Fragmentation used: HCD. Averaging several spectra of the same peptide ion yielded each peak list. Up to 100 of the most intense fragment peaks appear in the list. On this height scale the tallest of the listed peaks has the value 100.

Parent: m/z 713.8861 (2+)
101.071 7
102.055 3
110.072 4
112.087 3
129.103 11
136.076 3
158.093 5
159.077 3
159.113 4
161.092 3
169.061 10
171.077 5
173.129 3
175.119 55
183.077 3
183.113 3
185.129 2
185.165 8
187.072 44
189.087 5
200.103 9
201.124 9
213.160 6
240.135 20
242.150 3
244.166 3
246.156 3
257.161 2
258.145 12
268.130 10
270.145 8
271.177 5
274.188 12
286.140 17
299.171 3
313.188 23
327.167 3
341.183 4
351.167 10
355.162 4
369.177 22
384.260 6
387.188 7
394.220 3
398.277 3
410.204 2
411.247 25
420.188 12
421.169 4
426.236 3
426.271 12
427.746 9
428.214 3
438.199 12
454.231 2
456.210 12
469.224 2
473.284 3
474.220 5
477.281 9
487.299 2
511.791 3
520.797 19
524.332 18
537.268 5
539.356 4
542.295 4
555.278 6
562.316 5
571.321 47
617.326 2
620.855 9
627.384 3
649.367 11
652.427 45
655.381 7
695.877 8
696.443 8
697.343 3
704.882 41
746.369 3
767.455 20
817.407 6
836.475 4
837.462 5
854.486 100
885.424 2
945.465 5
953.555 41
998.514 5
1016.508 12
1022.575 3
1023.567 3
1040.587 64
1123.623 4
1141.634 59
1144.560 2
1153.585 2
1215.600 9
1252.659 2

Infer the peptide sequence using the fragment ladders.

Precursor m/z = 713.8861, charge = 2+, neutral mass = 1425.758 Da.

y ladder, read from the C-terminal end, beginning with water plus a proton (19.018):
y1 175.119: +156.101 = R
y2 274.188: +99.069 = V
y3 411.247: +137.059 = H
y4 524.332: +113.085 = L/I
y5 652.427: +128.095 = K
y6 767.455: +115.028 = D
y7 854.486: +87.031 = S
y8 953.555: +99.069 = V
y9 1040.587: +87.032 = S
y10 1141.634: +101.047 = T
What is left from the last y ion to MH+: 285.13 = perhaps E + R, or V + W (order unknown)

Starting from a proton (1.007), the b series reads from the N-terminus:
b(n) 187.072: +186.065 = perhaps W, or A + D, or E + G (order unknown)
b(n) 286.140: +99.068 = V
b(n) 387.188: +101.048 = T
b(n) 474.220: +87.032 = S
b(n) 1153.585: +679.365 = an unresolved gap
b(n) 1252.659: +99.074 = V
Beyond the last b ion, up to the whole peptide (MH+, less water): 156.10 = R

Partial sequence: (186.065 Da)VTSVSDKLHVR. L stands for leucine or isoleucine, which have the same mass.

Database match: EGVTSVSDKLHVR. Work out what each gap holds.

EG weighs 186.064, for the gap of 186.065.
Its calculated mass is 1425.758 Da, and the precursor gives 1425.758.

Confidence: firm
Peak identities:
ion	m/z
a1	102.055
immonium H	110.072
immonium R-NH3	112.087
y1-NH3	158.093
a2	159.077
internal-TS-CO	161.092
b2-H2O	169.061
internal-TS-H2O	171.077
internal-VT-CO	173.129
y1	175.119
internal-VT-H2O	183.113
b2	187.072
internal-TS	189.087
internal-VT	201.124
y2-NH3	257.161
a3	258.145
b3-H2O	268.130
y2	274.188
b3	286.140
b4-H2O	369.177
b4	387.188
y3-NH3	394.220
y3	411.247
y7 2+	427.746
b5-H2O	456.210
b5	474.220
y8 2+	477.281
y9-H2O 2+	511.791
y9 2+	520.797
y4	524.332
b6-H2O	555.278
y10-H2O 2+	562.316
y10 2+	571.321
y11 2+	620.855
y12 2+	649.367
y5	652.427
p-H2O 2+	704.882
y6	767.455
y7-H2O	836.475
y7-NH3	837.462
y7	854.486
y8	953.555
b10-H2O	998.514
y9-H2O	1022.575
y9-NH3	1023.567
y9	1040.587
y10-H2O	1123.623
y10	1141.634
b11	1153.585
b12	1252.659